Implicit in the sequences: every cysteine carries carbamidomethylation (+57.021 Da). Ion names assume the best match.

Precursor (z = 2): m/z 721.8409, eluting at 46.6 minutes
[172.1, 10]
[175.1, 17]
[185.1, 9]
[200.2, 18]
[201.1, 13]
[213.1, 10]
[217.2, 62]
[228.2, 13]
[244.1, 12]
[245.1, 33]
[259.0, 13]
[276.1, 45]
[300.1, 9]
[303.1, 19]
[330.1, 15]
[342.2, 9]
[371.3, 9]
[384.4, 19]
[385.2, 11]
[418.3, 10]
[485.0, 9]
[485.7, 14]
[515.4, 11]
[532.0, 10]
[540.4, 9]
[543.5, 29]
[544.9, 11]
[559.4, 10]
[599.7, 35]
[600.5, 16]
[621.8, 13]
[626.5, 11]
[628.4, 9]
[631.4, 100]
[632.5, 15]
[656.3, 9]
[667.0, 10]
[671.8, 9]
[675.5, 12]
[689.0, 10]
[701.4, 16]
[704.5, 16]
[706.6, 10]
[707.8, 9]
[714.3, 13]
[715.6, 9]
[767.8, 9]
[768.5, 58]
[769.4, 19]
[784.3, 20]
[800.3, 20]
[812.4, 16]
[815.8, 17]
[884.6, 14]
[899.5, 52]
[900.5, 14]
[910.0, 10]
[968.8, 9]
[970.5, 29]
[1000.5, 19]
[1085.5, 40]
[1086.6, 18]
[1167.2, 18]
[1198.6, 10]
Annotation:
* 175.1 = y1 +R
* 276.1 = y2 +T
* 631.4 = y5 +PEE
* 768.5 = y6 +H
* 899.5 = y7 +M
* 970.5 = y8 +A
* 485.7 = y8 2+
* 1085.5 = y9 +D
* 543.5 = y9 2+
* 1198.6 = y10 +I
* 599.7 = y10 2+
* 656.3 = y11 2+ +L
* 245.1 = b2 +ML
* 675.5 = b6
* 812.4 = b7 +H
* 217.2 = a2
* 330.1 = a3
* 632.5 = y5 13C
* 769.4 = y6 13C
* 900.5 = y7 13C
* 1086.6 = y9 13C
Proposed peptide: MLIDAMHPEETR
Confidence: 99%
PTMs: none | Monoisotopic mass: 1441.6694 Da | Share of listed intensity explained: 55% | Cleavages seen: 9 of 11 | Stretches of unproven order: P8-E10

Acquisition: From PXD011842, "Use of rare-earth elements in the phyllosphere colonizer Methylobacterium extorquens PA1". Sample source (organism): Methylorubrum extorquens PA1. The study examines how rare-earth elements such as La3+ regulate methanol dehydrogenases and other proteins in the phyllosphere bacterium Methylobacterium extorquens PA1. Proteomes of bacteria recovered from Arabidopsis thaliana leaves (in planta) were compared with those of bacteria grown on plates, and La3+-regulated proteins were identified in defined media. Conditions of this sample: strain: PA1; material: bacterial cells. Proteins were cut into peptides with trypsin. Fragmentation: HCD; instrument: Orbitrap Fusion. Low-resolution MS/MS; allow 0.5 m/z on fragment masses.